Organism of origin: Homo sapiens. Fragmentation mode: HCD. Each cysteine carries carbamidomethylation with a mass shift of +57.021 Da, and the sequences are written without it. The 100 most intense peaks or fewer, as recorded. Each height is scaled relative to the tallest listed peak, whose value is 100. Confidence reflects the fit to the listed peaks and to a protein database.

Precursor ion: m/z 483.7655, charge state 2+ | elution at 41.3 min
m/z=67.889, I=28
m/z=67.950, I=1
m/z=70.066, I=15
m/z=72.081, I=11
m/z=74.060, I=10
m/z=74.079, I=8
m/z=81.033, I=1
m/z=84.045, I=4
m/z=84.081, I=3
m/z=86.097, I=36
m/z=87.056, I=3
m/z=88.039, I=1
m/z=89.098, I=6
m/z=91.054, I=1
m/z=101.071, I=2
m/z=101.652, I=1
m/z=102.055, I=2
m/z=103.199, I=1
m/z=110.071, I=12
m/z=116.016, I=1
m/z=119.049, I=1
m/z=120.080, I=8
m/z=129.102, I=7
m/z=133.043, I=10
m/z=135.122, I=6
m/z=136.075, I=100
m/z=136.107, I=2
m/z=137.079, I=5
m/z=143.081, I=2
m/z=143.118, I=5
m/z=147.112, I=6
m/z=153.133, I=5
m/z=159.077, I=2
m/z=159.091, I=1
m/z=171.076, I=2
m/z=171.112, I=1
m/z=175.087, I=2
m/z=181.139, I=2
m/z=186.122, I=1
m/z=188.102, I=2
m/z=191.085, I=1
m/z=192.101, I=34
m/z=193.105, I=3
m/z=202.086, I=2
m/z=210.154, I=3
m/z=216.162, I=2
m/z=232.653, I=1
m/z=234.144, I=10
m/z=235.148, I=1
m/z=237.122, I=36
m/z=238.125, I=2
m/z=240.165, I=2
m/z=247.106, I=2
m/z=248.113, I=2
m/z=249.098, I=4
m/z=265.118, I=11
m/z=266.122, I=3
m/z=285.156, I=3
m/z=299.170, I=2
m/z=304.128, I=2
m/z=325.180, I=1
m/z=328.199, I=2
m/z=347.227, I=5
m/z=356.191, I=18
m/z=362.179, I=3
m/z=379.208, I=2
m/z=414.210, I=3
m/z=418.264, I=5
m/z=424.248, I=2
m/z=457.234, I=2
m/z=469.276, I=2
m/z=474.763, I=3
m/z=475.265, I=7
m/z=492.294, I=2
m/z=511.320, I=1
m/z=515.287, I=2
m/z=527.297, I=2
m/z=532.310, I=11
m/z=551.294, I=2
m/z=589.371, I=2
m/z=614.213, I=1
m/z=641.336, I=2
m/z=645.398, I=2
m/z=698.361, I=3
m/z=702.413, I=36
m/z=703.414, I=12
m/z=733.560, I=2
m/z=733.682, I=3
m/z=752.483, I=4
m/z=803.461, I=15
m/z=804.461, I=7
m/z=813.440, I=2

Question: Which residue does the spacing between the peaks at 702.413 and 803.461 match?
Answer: The gap is 101.048, which matches threonine (T), residue mass 101.048.

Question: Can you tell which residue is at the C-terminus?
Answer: Lysine (K).

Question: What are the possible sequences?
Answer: YTGINAISK, probability 0.99

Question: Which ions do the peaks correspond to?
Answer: immonium T 74.060, immonium K-17 84.081, immonium L/I 86.097, immonium N 87.056, y1-18 129.102, immonium Y 136.075, immonium Y isotope 137.079, int. GI-28 143.118, y1 147.112, int. TG 159.077, int. GI 171.112, y2 234.144, y2 isotope 235.148, a2 237.122, a2 isotope 238.125, b2-18 247.106, b2 265.118, b2 isotope 266.122, int. GIN 285.156, int. INA 299.170, b3-18 304.128, y3 347.227, int. GINA 356.191, y4 418.264, precursor-18^2+ 474.763, y5-17 515.287, y5 532.310, y6 645.398, y7 702.413, y7 isotope 703.414, y8 803.461, y8 isotope 804.461

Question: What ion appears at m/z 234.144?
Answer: m/z 234.144 is labelled y2, which refers to the last 2 residues (SK), charge 1+.

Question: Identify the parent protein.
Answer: Actin-related protein 3 (ACTR3, P61158), residues 256 to 264.